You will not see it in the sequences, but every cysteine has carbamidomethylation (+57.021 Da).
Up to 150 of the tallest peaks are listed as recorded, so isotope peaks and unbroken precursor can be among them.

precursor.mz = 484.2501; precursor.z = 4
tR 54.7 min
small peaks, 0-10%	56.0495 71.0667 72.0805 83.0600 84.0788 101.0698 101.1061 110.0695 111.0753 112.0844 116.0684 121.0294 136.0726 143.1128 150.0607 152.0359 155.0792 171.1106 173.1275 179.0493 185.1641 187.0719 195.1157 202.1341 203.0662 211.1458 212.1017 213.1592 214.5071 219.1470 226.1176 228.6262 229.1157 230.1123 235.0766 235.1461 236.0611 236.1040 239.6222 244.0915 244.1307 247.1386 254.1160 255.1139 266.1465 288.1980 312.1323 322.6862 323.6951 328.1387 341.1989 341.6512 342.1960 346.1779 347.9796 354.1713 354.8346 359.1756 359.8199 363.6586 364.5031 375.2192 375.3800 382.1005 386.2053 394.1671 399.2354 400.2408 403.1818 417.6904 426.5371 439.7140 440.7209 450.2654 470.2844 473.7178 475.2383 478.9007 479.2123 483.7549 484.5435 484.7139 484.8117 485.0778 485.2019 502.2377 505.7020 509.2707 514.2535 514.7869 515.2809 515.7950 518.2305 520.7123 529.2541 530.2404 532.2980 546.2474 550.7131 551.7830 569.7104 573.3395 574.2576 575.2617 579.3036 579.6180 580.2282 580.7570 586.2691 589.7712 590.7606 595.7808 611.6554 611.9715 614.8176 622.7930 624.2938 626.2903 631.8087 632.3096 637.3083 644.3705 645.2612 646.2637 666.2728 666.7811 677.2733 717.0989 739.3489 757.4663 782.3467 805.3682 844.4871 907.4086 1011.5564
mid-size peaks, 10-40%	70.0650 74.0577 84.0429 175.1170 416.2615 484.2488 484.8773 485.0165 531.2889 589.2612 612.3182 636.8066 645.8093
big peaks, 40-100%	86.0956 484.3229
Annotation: 175.12 is y1; 288.20 is y2; 416.26 is y3; 531.29 is y4; 266.15 is y4^2; 644.37 is y5; 322.69 is y5^2; 757.47 is y6; 844.49 is y7; 514.79 is y9^2; 579.30 is y15^3; 611.66 is y16^3; 502.24 is b9^2; 589.26 is b11^2; 645.81 is b12^2; 399.24 is y3-NH3; 514.25 is y4-NH3; 1011.56 is y9-NH3; 580.76 is b11-NH3^2; 636.81 is b12-H2O^2; 171.11 is a2; 484.25 is precursor^4; 70.07 is imm P; 84.04 is imm Q-NH3; 86.10 is imm L/I; 101.07 is imm Q; 110.07 is imm H; 400.24 is y3-NH3+i; 637.31 is b12-H2O^2+i
Possible sequences:
* TPDRPSDHPSSLLDQLR	99%
Mods: none
Chemical formula: C81H132N26O29
Calculated mass: 1932.9654 Da
Error: +3.1 ppm
Intensity explained: 33%
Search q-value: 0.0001
Taxon: Haloferax mediterranei
Order not fixed by the main ion series: D3-H8

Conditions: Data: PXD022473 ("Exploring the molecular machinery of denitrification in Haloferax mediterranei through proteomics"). The sample originates from Haloferax mediterranei ATCC 33500. Sample conditions: strain: R-4 (ATCC 33500); material: membrane fraction (detergent micelles); genotype: wild type; treatment: anaerobic with 50 mM nitrate (denitrifying); time: 6 days anaerobic incubation; medium: 20% salt water with 0.5% yeast extract; extract: Triton X-100 solubilised membrane proteins; method: reversed-phase peptide LC, positive ESI QTOF, Auto MS/MS. Proteins were digested with trypsin. Fragmentation method: CID.